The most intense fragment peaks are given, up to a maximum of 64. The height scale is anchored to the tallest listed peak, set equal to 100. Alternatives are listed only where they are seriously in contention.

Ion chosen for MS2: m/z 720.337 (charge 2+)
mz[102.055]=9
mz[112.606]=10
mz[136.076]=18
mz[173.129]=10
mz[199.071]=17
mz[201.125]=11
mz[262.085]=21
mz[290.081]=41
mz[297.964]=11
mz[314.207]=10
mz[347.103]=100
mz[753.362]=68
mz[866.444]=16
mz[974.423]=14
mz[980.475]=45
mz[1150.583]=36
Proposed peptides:
1. C[+57.0215]EGINISGNFYR[+10.0083] [0.90]
Mods: carbamidomethylation on C1 and a heavy SILAC label on R12 | Chemical formula: C55[13C]6H92N14[15N]4O20S | Calculated monoisotopic mass: 1438.6539 Da | Matched intensity: 86% | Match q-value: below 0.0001 | Observed mass: 1438.659 Da | Order not shown by the fragments: C1-E2, S7-R12
Assigned peaks:
mz,ion
102.06,Imm-E
136.08,Imm-Y
173.13,internal-IS-CO
201.13,internal-IS
262.09,a2
290.08,b2
347.10,b3
753.36,y6
866.44,y7
980.48,y8
1150.58,y10

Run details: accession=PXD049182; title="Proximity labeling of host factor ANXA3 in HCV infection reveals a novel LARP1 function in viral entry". Experimental condition: organism: Homo sapiens; hepatitis C virus; strain: Huh7.5; material: cell lysate streptavidin pull-down; extract: biotinylated proteins, streptavidin enrichment, in-gel trypsin digest. Cleaved with trypsin. Instrument: Q Exactive; fragmentation: HCD.